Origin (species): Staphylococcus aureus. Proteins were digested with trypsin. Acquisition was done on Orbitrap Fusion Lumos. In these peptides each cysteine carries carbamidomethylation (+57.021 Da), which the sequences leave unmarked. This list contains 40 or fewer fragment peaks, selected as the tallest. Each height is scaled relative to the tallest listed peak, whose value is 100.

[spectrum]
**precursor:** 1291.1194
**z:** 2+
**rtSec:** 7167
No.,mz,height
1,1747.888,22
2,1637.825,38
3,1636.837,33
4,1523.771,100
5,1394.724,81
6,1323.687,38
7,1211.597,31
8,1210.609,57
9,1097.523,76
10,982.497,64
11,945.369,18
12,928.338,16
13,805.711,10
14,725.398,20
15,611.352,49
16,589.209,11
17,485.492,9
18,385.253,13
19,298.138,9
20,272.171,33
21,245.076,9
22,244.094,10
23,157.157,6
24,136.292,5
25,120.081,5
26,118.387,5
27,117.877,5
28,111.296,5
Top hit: LSDEQENEIEALLDQENPELPR
Probability correct: 99%
Also possible: none found
Modified residues: none
Precursor mass error: +2.0 ppm
Species: Staphylococcus aureus
Measured neutral mass: 2580.224 Da
Order taken from the database: L1-E8, Q15-E16, P18-E19, P21-R22
Peak assignments: 272.171 [y2], 385.253 [y3], 611.352 [y5], 725.398 [y6], 982.497 [y8], 1097.523 [y9], 1210.609 [y10], 1323.687 [y11], 1394.724 [y12], 1523.771 [y13], 1636.837 [y14], 945.369 [b8], 1747.888 [y15-H2O], 298.138 [b3-H2O], 244.094 [int EN], 245.076 [int DE]